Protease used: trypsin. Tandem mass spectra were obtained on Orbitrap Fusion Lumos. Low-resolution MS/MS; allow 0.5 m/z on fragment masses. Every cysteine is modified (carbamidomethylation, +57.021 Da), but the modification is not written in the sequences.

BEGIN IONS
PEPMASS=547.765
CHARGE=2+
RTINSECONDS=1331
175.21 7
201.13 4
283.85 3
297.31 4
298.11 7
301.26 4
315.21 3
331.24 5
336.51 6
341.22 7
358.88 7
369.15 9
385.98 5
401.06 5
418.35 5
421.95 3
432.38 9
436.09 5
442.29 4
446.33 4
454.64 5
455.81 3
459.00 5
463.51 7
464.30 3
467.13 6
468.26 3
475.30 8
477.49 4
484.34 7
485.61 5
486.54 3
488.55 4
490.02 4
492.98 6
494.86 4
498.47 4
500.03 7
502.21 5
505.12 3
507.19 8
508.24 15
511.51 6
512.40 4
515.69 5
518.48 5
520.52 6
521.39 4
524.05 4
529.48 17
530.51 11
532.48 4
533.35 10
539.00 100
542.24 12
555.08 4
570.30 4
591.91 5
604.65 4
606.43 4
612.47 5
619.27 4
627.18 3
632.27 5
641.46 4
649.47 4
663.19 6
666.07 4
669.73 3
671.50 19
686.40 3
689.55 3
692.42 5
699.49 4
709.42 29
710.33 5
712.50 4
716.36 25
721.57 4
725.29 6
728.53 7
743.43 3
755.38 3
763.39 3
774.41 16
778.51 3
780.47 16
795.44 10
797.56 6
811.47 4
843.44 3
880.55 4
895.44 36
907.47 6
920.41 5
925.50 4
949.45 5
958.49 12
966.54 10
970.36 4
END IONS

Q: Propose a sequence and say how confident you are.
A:
  QADAYNTGVR 0.99

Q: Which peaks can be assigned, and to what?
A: y1 (175.21), b3-NH3 (298.11), b3 (315.21), y3 (331.24), b4-NH3 (369.15), y4 (432.38), precursor-H2O^2+ (539.00), y6-NH3 (692.42), y6 (709.42), y6 13C (710.33), y7-NH3 (763.39), y7 (780.47), y8 (895.44), b9 (920.41), y9-NH3 (949.45), y9 (966.54)